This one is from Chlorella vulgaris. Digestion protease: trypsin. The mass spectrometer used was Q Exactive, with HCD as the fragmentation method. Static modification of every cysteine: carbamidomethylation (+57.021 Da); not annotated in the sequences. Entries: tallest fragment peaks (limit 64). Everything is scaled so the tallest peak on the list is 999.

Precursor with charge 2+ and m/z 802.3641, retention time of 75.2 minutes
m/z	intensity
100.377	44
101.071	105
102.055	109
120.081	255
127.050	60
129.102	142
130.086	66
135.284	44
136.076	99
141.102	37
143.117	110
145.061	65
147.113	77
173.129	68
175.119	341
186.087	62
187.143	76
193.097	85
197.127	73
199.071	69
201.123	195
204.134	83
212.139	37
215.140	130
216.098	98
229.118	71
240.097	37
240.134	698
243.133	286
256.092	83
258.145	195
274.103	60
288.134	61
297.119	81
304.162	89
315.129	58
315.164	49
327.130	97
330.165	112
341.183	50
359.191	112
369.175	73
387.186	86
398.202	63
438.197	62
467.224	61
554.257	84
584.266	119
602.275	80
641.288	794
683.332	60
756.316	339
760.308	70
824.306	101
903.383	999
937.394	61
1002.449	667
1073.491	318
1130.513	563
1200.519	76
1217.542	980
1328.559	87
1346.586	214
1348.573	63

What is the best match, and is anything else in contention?
GSLESGAVFDSSYER (prob. 0.99)

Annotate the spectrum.
y1 = 175.12, y2 = 304.16, y3 = 467.22, y4 = 554.26, y5 = 641.29, y6 = 756.32, y7 = 903.38, y8 = 1002.45, y9 = 1073.49, y10 = 1130.51, y11 = 1217.54, y12 = 1346.59, b2 = 145.06, b3 = 258.15, b4 = 387.19, b7 = 602.28, y11-NH3 = 1200.52, b2-H2O = 127.05, b3-H2O = 240.13, b4-H2O = 369.18, b7-H2O = 584.27, b8-H2O = 683.33, a4 = 359.19, int(SL-CO) = 173.13, int(SL) = 201.12, int(LE-CO) = 215.14, int(SGA) = 216.10, int(LE) = 243.13, int(ESG-H2O) = 256.09, int(ESG) = 274.10, int(SGAV) = 315.16, int(SLE) = 330.17, imm(E) = 102.06, imm(F) = 120.08, imm(Y) = 136.08

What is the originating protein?
peptidylprolyl isomerase (D9Q98_005188, A0A9D4TNT7), residues 103 to 117.